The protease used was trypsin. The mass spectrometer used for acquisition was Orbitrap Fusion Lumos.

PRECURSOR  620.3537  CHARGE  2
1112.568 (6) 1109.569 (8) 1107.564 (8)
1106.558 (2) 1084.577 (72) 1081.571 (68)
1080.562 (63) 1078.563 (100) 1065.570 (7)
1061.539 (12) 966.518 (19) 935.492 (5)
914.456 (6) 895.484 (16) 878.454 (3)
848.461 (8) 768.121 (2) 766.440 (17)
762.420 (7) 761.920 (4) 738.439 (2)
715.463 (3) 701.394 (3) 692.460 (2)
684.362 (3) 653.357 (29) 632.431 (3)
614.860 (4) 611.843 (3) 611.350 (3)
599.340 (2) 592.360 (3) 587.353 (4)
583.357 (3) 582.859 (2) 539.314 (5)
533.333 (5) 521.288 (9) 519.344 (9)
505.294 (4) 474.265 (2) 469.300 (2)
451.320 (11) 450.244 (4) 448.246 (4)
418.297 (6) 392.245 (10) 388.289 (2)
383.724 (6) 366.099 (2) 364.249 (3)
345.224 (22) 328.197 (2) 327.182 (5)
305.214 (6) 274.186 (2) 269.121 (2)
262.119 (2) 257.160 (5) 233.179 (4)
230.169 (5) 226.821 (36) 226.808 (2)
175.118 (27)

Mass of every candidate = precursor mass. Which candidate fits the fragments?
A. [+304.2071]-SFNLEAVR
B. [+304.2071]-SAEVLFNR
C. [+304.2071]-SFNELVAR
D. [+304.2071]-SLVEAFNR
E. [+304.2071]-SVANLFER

(A)
Match counts for b and y ions: 13 for A, 4 for B, 10 for C, 4 for D and 4 for E.

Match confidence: 99%
Peaks accounted for:
175.118: y1
257.160: y2-NH3
274.186: y2
305.214: intact tag
328.197: y3-NH3
345.224: y3
364.249: a1
392.245: b1
474.265: y4
539.314: b2
587.353: y5
611.350: precursor-H2O 2+
611.843: precursor-NH3 2+
653.357: b3
684.362: y6-NH3
701.394: y6
766.440: b4
848.461: y7
878.454: b5-NH3
895.484: b5
966.518: b6